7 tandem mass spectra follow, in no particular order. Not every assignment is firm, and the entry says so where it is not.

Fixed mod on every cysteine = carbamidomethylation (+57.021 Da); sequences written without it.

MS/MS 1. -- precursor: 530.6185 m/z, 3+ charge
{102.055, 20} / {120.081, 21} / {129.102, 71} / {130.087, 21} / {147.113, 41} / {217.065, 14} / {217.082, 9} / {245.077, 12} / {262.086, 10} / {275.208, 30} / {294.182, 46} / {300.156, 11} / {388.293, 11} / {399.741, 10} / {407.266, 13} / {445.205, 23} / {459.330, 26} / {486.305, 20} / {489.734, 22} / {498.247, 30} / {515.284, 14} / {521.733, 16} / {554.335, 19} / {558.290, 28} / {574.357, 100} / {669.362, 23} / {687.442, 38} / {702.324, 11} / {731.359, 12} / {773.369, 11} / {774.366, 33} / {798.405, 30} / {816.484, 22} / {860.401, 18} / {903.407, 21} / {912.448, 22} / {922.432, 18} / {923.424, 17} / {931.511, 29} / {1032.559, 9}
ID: (ac)-SAKDITDEIDAIKK picked at isotope +1 - 99%
Modified residues: acetylation on the N-terminus
Formula: C68H117N17O26
Calculated monoisotopic mass: 1587.8356 Da
Precursor neutral mass: 1588.834 Da (M+1 peak)
Residues the ladder does not order: S1-I5
Assignments:
  102.055 a1
  129.102 y1-H2O
  130.087 y1-NH3
  147.113 y1
  275.208 y2
  300.156 IDA internal
  388.293 y3
  399.741 y7-H2O^2+
  459.330 y4
  574.357 y5
  687.442 y6
  773.369 b7
  774.366 b7 13C
  816.484 y7
  931.511 y8
  1032.559 y9

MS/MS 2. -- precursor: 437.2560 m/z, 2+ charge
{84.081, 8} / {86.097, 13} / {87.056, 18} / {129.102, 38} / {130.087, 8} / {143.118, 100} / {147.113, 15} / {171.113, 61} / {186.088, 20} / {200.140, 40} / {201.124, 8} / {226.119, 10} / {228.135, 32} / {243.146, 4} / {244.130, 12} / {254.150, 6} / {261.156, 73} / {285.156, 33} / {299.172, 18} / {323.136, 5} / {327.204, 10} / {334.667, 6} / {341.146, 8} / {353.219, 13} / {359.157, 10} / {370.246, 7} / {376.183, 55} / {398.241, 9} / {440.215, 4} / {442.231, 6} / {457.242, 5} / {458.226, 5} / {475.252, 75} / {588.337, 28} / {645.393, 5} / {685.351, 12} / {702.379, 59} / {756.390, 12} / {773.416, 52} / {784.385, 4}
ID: unknown
Precursor neutral mass: 872.497 Da

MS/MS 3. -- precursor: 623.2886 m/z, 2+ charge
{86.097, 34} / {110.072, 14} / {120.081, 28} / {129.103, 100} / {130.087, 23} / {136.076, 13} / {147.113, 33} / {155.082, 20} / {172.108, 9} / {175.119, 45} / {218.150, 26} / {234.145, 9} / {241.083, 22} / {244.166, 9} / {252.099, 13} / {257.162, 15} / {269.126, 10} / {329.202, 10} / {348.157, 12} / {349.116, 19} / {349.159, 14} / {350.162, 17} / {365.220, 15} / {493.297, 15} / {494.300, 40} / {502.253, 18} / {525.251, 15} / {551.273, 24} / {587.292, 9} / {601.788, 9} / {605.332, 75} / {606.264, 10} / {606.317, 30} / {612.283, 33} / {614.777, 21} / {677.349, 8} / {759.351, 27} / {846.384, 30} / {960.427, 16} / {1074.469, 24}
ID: no reliable match
Precursor neutral mass: 1244.563 Da

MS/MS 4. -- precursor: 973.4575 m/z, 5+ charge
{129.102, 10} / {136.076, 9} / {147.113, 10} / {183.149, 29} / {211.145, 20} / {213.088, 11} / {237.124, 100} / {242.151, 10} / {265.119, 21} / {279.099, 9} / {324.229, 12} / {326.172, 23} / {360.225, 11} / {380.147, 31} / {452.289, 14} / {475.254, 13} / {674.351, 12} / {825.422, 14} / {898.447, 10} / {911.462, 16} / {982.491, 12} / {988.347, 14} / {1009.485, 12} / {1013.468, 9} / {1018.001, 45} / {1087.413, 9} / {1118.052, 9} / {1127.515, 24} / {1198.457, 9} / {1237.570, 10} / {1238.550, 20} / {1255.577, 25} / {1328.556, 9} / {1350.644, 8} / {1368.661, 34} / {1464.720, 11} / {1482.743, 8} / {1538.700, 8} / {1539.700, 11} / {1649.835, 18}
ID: unassigned
Precursor neutral mass: 4862.251 Da

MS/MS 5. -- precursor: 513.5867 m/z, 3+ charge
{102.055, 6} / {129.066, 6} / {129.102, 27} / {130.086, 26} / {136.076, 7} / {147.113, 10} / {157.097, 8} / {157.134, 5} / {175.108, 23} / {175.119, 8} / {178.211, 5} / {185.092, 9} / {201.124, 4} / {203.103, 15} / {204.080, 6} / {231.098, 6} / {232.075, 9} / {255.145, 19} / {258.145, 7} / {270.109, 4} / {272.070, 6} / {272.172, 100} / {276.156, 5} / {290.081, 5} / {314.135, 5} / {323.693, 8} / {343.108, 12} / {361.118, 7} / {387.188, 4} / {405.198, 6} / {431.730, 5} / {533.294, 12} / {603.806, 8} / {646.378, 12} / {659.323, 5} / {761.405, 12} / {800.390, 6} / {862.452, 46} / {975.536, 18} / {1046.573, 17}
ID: TTECAITDIKEEK picked at isotope +1 - 99%
Modified residues: only the fixed ones
Formula: C63H108N16O26S
Calculated monoisotopic mass: 1536.7341 Da
Precursor neutral mass: 1537.738 Da (M+1 peak)
Residues the ladder does not order: none
Assignments:
  102.055 Imm-E
  129.102 y1-H2O
  130.086 y1-NH3
  147.113 y1
  175.108 a2
  185.092 b2-H2O
  203.103 b2
  204.080 CA-CO internal
  231.098 TE internal
  232.075 CA internal
  258.145 y2-H2O
  272.070 EC-H2O internal
  276.156 y2
  290.081 EC internal
  314.135 b3-H2O
  323.693 y5^2+
  343.108 ECA-H2O internal
  361.118 ECA internal
  387.188 y3-H2O
  405.198 y3
  431.730 y7^2+
  533.294 y4
  603.806 y10^2+
  646.378 y5
  659.323 y11-H2O^2+
  761.405 y6
  862.452 y7
  975.536 y8
  1046.573 y9

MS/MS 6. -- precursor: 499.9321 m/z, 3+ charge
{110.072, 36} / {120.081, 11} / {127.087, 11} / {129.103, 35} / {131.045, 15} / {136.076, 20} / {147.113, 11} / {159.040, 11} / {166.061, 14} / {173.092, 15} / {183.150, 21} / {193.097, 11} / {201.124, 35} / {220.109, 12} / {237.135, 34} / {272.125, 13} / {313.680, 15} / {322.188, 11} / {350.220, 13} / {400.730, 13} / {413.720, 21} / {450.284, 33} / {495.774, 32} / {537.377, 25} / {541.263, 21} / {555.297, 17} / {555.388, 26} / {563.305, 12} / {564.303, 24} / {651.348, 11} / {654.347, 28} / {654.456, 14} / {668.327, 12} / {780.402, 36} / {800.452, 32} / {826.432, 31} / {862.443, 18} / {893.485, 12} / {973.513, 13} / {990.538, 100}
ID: (ac)-DIVHPISQDFRK picked at isotope +1 - 90%
Modified residues: acetylation on the N-terminus
Formula: C67H105N19O20
Calculated monoisotopic mass: 1495.7783 Da
Precursor neutral mass: 1496.774 Da (M+1 peak)
Residues the ladder does not order: D1-V3, S7-D9, F10-R11
Assignments:
  110.072 Imm-H
  120.081 Imm-F
  129.103 y1-H2O
  147.113 y1
  350.220 IVH internal
  450.284 y3
  495.774 y8^2+
  541.263 PISQD internal
  555.297 y9-H2O^2+
  564.303 y9^2+
  780.402 y6
  893.485 y7
  973.513 y8-NH3
  990.538 y8

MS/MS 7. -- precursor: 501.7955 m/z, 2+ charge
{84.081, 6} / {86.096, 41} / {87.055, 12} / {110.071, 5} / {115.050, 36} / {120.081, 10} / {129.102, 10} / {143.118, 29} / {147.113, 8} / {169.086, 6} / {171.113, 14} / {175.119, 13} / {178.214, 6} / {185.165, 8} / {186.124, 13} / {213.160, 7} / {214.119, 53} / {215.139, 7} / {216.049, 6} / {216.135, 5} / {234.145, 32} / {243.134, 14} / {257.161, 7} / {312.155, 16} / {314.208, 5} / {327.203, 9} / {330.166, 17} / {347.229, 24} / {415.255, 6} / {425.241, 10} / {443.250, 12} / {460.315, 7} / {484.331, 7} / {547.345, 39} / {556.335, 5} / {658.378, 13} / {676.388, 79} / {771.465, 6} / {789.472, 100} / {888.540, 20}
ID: (ac)-AVLESLLSK picked at isotope +1 - 90%
Modified residues: acetylation on the N-terminus
Formula: C45H80N10O15
Calculated monoisotopic mass: 1000.5805 Da
Precursor neutral mass: 1001.576 Da (M+1 peak)
Residues the ladder does not order: none
Assignments:
  84.081 Imm-K-NH3
  86.096 Imm-L/I
  129.102 y1-H2O
  147.113 y1
  185.165 VL-CO internal
  213.160 VL internal
  215.139 LE-CO internal
  216.135 y2-H2O
  234.145 y2
  243.134 LE internal
  312.155 LES-H2O internal
  314.208 SLL internal
  330.166 LES internal
  347.229 y3
  443.250 LESL internal
  460.315 y4
  547.345 y5
  658.378 y6-H2O
  676.388 y6
  771.465 y7-H2O
  789.472 y7
  888.540 y8

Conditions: The sample originates from Borreliella burgdorferi. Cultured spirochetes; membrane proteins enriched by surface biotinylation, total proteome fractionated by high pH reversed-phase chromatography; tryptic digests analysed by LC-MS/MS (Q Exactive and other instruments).